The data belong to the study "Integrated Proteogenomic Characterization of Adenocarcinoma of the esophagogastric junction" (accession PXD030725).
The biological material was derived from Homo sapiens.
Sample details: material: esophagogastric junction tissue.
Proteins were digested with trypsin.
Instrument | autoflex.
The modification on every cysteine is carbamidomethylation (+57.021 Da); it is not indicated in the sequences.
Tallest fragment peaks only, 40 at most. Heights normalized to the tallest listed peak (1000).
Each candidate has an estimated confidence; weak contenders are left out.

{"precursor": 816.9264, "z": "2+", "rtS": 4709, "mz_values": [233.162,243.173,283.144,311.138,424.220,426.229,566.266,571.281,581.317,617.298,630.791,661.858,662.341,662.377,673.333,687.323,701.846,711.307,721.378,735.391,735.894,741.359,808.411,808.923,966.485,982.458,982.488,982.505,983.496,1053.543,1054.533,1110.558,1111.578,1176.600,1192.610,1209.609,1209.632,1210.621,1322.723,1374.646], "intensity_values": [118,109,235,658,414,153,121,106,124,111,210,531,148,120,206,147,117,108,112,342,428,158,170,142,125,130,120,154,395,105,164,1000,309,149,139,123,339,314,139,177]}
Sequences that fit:
  YFLVGAGAIGCELLK + a sodium ion in place of a proton (+21.982 Da) (site open) [probable]
Protein: Ubiquitin-like modifier-activating enzyme 1 (UBA1, P22314)
Protein's organism: Homo sapiens
Identified fragments:
243.173,y2-NH3
283.144,a2
311.138,b2
424.220,b3
661.858,y13++
735.391,y14++
735.894,y14++ isotope
741.359,y6
808.411,precursor-NH3++
982.505,y9
1053.543,y10
1110.558,y11
1192.610,y12-NH3
1209.632,y12
1322.723,y13